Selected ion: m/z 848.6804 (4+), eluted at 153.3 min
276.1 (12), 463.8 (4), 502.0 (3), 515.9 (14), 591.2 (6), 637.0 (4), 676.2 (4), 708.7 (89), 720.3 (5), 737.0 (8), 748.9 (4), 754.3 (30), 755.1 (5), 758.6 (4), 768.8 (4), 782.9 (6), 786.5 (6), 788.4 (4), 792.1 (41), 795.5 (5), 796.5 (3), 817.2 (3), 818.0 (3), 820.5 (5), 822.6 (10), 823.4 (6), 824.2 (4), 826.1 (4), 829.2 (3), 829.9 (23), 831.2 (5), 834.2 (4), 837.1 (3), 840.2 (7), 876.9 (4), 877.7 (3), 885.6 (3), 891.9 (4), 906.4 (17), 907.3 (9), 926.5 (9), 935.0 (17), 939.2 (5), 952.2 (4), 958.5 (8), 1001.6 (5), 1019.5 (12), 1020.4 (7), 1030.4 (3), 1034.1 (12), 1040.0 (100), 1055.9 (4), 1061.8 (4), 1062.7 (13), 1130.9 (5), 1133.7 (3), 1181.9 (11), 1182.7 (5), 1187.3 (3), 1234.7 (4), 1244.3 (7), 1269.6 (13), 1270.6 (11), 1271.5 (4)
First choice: (tmt)-RC(cam)EQVQPGYFRPFLDHLIWEAEDTR (secure, 99%)
Modifications: a TMT 6/10/11-plex tag on the N-terminus and carbamidomethylation on C2; Chemical formula: C150[13C]4H228N41[15N]O43S; Calculated monoisotopic mass: 3390.6771 Da; Precursor mass error: +4.5 ppm; Intensity explained: 46%; Protein: Laminin subunit beta-2 (LAMB2, P55268); Neutral mass: 3390.692 Da; Residues whose order the peaks leave open: R1-Q6, P7-G8, Y9-P12, F13-D15, A21-D23, T24-R25
Matched peaks: y2 = 276.1, b6²⁺ = 515.9, y5 = 591.2, b15³⁺ = 708.7, y6 = 720.3, y17³⁺ = 737.0, b16³⁺ = 754.3, b17³⁺ = 792.1, y13²⁺ = 822.6, y7 = 906.4, y7 13C = 907.3, y8 = 1019.5, y8 13C = 1020.4, b6 = 1030.4, y19²⁺ = 1181.9, b17²⁺ = 1187.3, y10 = 1269.6, y10 13C = 1270.6

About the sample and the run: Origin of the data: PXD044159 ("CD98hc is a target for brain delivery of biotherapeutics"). This sample is of Homo sapiens origin. Enzymatic digestion was performed using trypsin. Acquisition details: instrument Orbitrap Fusion, fragmentation CID. Fragments were measured at unit resolution, so match them within 0.5 m/z.